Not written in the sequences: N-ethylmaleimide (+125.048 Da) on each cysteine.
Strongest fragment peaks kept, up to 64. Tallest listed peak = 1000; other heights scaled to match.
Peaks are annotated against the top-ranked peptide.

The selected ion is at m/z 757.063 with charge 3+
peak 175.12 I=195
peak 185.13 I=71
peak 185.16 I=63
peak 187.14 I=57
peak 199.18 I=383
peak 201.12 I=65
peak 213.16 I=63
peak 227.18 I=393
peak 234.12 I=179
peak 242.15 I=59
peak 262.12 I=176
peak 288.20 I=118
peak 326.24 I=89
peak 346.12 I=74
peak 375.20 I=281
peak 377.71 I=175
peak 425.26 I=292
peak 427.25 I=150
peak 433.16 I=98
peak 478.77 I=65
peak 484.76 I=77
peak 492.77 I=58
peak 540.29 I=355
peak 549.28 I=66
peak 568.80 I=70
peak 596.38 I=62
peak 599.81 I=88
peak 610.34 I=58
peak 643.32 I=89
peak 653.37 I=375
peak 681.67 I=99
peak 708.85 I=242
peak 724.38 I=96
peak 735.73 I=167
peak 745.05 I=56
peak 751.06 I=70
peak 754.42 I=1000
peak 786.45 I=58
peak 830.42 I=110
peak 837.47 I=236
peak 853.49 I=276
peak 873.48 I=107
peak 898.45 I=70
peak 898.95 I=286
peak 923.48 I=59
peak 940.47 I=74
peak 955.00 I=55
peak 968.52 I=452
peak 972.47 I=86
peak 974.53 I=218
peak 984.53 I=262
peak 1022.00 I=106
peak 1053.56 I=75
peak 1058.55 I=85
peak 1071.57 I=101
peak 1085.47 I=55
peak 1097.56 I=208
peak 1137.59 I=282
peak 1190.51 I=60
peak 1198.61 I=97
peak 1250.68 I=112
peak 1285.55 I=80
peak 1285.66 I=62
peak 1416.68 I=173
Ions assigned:
175.12,y_1
288.20,y_2
425.26,y_3
540.29,y_4
653.37,y_5
754.42,y_6
377.71,y_6++
853.49,y_7
427.25,y_7++
968.52,y_8
484.76,y_8++
1097.56,y_9
549.28,y_9++
1198.61,y_10
599.81,y_10++
643.32,y_11++
830.42,y_15++
898.95,y_16++
972.47,y_17++
1022.00,y_18++
681.67,y_18+++
227.18,b_2
326.24,b_3
610.34,b_5
724.38,b_7
837.47,b_8
984.53,b_9
492.77,b_9++
1071.57,b_10
1416.68,b_13
708.85,b_13++
940.47,y_17-CH4SO++
1053.56,b_10-H2O
199.18,a_2
735.73,precursor-CH4SO+++
751.06,precursor-H2O+++
185.16,int LV-CO
201.12,int VT
213.16,int LV
346.12,int TED
375.20,int GGLF
433.16,int STED
Likeliest peptide: ILVM[Oxidation]HGGLFSTEDVTLDHIR
Assignment confidence: confident
Formula: C100H161N27O31S; Calculated monoisotopic mass: 2268.1573 Da; Intensity explained: 79%; Backbone bonds with an ion: 17 of 19; Organism: Drosophila melanogaster; Measured neutral mass: 2268.167 Da; Order not fixed by the main ion series: none

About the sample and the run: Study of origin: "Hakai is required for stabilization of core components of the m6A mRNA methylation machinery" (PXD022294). The sample originates from Drosophila melanogaster. Sample details: strain: S2R+; material: cells; silac mix: Hakai knockdown (heavy) vs lacZ control knockdown (light), forward. The proteins had been digested by trypsin. The instrument in this experiment was Q Exactive Plus; ions were fragmented by HCD.